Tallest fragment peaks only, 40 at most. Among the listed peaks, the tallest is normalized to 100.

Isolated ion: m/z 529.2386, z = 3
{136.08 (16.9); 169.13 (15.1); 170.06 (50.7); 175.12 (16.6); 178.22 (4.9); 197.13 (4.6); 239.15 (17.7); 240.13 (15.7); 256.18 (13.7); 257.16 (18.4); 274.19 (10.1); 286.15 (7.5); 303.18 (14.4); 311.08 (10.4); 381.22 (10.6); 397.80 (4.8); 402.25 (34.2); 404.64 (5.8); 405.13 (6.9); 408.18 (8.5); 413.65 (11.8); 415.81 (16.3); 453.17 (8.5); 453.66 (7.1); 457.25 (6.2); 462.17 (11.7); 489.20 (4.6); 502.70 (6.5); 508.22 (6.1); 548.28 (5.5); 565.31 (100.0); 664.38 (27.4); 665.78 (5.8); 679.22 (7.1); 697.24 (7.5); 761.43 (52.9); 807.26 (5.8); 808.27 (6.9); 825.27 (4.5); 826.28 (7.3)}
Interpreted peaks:
m/z 136.08: imm Y
m/z 169.13: int(PV-CO)
m/z 175.12: y1
m/z 197.13: int(PV)
m/z 239.15: b2-H2O
m/z 240.13: b2-NH3
m/z 257.16: b2
m/z 286.15: y2-NH3
m/z 303.18: y2
m/z 381.22: y6 2+
m/z 402.25: y3
m/z 548.28: y4-NH3
m/z 565.31: y4
m/z 664.38: y5
m/z 761.43: y6
m/z 807.26: b6-H2O
m/z 825.27: b6
Top candidate: QKWEAEPVYVQR and an iron(III) ion in place of three protons (+52.911 Da), position not fixed by the fragments (fairly high)

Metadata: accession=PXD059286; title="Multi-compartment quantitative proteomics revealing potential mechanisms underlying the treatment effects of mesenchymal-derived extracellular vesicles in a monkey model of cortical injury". Origin (species): Macaca mulatta. Recorded for this sample: material: depleted plasma; health: cortical injury of primary motor cortex; time: 14 days after injury (before second infusion). Proteins were proteolysed with trypsin. Instrument: Orbitrap Fusion Lumos; fragmentation: HCD.